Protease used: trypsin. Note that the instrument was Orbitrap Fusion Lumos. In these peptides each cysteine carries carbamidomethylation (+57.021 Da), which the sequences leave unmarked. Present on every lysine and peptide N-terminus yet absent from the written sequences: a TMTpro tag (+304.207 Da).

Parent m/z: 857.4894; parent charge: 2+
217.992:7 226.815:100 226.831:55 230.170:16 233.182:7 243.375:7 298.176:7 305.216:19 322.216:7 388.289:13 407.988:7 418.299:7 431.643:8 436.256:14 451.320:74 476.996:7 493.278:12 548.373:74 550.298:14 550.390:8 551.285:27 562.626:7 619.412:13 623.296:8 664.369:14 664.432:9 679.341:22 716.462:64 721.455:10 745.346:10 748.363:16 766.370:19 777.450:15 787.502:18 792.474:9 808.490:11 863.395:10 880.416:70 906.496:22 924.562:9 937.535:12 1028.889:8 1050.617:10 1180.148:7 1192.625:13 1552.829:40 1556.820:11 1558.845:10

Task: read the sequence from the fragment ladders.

The uncharged mass of the precursor at m/z 857.4894 (2+) is 1712.964 Da.

From a start of water plus a proton (19.018), the y ions read from the C-terminal end:
y1 451.320: +432.302 = K(+304.21)
y ion 721.455: +270.135 = a gap that fits N + R (order open)
y ion 808.490: +87.035 = S
y ion 937.535: +129.045 = E
y ion 1050.617: +113.082 = L/I
Whole peptide (MH+) minus the last y ion: 663.35 = residues not identified by this step

b ions: N-terminus first, starting mass one proton (1.007):
b1 436.256: +435.249 = M with the terminal +304.21
b2 551.285: +115.029 = D
b3 664.369: +113.084 = L/I
b4 777.450: +113.081 = L/I
b5 906.496: +129.046 = E
b ion 1192.625: +286.129 = residues not identified by this step
Subtracting water and the last b ion from MH+: 503.34 = a gap that fits A + K(+304.21) (order open)

b 1192.625 plus y 721.455 differs from the neutral mass plus two protons by 199.10 = a gap that fits A + Q (order open)
b 1192.625 plus y 451.320 differs from the neutral mass plus two protons by 71.03 = A

That gives MDLLES(199.10 Da)AK; these steps do not settle the rest. Read L as L or I.

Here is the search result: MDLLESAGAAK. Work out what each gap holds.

199.10 Da is AGA, whose residues add up to 199.096.
The whole peptide comes to 1712.963 Da, against 1712.964 measured.

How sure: near certain
Identified fragments: tag ion 305.216; b1 436.256; y1 451.320; b2 551.285; b3 664.369; y5 721.455; b4 777.450; y6 808.490; b5 906.496; y7 937.535; y8 1050.617; b9 1192.625